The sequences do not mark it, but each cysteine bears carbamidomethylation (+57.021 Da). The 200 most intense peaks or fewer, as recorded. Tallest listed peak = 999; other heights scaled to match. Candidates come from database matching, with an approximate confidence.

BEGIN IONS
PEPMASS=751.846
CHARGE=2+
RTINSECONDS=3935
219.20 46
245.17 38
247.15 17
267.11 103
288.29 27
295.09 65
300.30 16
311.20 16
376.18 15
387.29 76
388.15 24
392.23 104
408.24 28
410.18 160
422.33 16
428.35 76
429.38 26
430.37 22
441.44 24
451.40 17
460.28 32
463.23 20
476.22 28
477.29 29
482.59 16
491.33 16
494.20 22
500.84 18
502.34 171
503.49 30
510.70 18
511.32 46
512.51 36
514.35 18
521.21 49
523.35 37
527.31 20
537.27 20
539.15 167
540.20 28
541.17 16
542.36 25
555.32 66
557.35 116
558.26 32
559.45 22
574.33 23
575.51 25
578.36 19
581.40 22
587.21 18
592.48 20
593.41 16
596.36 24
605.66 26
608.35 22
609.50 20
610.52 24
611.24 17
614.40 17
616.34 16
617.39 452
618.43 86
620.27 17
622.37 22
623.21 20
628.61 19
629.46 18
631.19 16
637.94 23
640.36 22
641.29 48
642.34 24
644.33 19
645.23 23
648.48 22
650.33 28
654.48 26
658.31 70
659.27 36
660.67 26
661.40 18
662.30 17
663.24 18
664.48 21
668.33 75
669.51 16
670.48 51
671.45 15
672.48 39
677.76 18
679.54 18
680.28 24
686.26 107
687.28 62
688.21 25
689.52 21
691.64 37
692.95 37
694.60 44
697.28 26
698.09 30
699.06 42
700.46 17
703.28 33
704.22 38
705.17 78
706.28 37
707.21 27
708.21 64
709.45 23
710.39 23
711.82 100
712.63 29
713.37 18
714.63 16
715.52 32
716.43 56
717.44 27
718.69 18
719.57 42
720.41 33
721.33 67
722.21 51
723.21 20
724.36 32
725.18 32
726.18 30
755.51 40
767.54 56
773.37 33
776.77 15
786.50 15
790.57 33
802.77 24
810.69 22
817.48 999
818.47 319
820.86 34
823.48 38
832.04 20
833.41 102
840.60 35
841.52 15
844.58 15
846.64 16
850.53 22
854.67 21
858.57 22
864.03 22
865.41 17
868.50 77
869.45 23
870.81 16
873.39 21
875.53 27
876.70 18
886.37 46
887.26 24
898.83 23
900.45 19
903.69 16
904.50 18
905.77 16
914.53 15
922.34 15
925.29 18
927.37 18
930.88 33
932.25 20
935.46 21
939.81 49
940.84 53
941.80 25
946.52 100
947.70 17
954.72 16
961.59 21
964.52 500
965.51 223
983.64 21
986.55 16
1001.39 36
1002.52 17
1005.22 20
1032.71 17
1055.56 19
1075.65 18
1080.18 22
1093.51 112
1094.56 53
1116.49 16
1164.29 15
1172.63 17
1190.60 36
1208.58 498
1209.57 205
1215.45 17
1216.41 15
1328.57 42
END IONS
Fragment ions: y7 817.48; y8 964.52; y10 1208.58; y5 617.39; y7+i 818.47; y8+i 965.51; y10+i 1209.57; y4 502.34; b4 539.15; b3 410.18; y9 1093.51; b5 686.26; b3-H2O 392.23; a2 267.11; y8-H2O 946.52; y5+i 618.43; y3 387.29; b5-H2O 668.33; a5 658.31; b2 295.09; b5+i 687.28; y9+i 1094.56; b4-H2O 521.21; b7 886.37; b11 1328.57; b8 1001.39; y10-H2O 1190.60; b6 773.37; y4+i 503.49; b4+i 540.20; y2 288.29; b7+i 887.26; y3+i 388.15; b8+i 1002.52; y8-H2O+i 947.70; b5-H2O+i 669.51
Suggested sequence: YMDEFSIDDVLR [99%]
Formula: C66H99N15O23S | Monoisotopic mass: 1501.6759 Da | Matched intensity: 53% | Cleavages seen: 10 of 11 | Protein: Retrotransposon hot spot (RHS) protein (TCDM_11153, V5AKS1) | Residues: 550-561 | Taxon: Trypanosoma cruzi | Precursor neutral mass: 1501.677 Da | Stretches of unproven order: Y1-M2

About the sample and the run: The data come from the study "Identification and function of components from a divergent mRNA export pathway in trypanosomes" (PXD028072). Derived from Trypanosoma cruzi Dm28c. Conditions of this sample: strain: Dm28c; genotype: wild type. The peptides come from proteins digested with trypsin. The mass spectrometer was LTQ Orbitrap XL ETD. Fragment tolerance: 0.5 m/z.